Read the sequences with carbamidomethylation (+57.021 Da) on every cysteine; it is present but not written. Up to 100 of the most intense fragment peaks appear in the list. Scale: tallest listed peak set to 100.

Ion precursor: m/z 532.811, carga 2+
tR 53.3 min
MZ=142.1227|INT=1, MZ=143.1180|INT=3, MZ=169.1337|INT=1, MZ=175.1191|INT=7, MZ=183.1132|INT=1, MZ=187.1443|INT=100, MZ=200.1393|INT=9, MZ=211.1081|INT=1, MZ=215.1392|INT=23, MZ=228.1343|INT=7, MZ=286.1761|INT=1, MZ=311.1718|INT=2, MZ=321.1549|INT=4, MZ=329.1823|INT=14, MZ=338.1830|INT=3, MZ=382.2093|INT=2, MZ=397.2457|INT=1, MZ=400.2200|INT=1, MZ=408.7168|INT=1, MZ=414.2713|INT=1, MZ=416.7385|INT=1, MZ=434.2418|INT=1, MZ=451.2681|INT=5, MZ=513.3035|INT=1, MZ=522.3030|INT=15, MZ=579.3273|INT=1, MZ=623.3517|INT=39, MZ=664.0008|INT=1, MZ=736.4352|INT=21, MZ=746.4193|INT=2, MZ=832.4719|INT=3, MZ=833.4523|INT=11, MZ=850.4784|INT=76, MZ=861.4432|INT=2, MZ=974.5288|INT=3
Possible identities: none found

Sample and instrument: The sample was sourced from Homo sapiens. enzyme=trypsin. The spectra come from Q Exactive, and fragmentation was by HCD.